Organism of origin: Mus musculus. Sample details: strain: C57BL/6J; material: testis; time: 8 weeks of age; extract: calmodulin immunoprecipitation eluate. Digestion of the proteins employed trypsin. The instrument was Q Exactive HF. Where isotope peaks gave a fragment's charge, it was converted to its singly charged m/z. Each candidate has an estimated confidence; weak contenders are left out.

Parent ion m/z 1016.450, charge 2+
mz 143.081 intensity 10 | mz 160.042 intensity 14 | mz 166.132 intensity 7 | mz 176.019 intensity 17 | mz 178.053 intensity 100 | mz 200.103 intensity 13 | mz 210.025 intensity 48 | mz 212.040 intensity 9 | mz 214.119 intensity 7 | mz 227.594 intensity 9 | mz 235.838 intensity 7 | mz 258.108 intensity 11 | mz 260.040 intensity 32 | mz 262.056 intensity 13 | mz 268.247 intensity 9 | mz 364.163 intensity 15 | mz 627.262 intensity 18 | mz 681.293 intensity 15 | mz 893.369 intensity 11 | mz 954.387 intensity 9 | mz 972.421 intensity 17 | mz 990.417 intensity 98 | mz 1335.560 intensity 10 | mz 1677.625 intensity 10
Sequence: AAAQQEVSQEPPDTTDGC[+57.0215]K [probable]
Mods: carbamidomethylation on C18; Formula: C81H130N24O35S; Explained intensity: 38%; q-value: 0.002; Source protein: Capping protein-inhibiting regulator of actin dynamics (Cracd, Q5PR69); Location: 834-852; Species: Mus musculus; Neutral mass: 2030.885 Da; Peptide ends: one end was not made by the enzyme; Order not fixed by the main ion series: Q4-E10, P12-D13, T14-D16, G17-K19
Identified fragments:
990.417 y9
627.262 internal PPDTTD
972.421 y9-H2O
364.163 y3
681.293 y6
893.369 y8
143.081 b2
214.119 b3